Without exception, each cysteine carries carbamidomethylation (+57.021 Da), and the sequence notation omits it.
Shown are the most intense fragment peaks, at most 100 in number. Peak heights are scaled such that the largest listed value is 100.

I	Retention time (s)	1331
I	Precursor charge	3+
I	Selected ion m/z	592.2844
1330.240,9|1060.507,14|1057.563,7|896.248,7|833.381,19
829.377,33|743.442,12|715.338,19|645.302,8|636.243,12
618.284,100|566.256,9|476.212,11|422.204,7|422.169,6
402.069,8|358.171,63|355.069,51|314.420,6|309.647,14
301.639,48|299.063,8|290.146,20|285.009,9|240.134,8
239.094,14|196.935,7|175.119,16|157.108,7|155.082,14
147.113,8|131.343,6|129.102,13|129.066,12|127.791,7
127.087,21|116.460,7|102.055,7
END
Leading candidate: GPP[Oxidation]GPSGPP[Oxidation]GLGGPP[Oxidation]GESGR
Confidence in the match: long shot, 35%
Neutral mass: 1773.831 Da
Fragment assignments: y1 (175.119), y6 (618.284), y6²⁺ (309.647), y7 (715.338), y7²⁺ (358.171), y9 (829.377), b2 (155.082), b5 (422.204), b7 (566.256), b10 (833.381), b13 (1060.507), y1-H2O (157.108), b8-H2O (645.302), a2 (127.087), a3 (240.134), Imm-E (102.055)

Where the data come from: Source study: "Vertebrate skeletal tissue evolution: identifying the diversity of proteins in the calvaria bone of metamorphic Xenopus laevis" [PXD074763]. Taxon: Xenopus laevis. The sample: material: calvaria bone (frontoparietal); time: stage NF60 (metamorphic tadpole). Peptides were produced with trypsin as the protease. The instrument in this experiment was Q Exactive HF-X; ions were fragmented by HCD.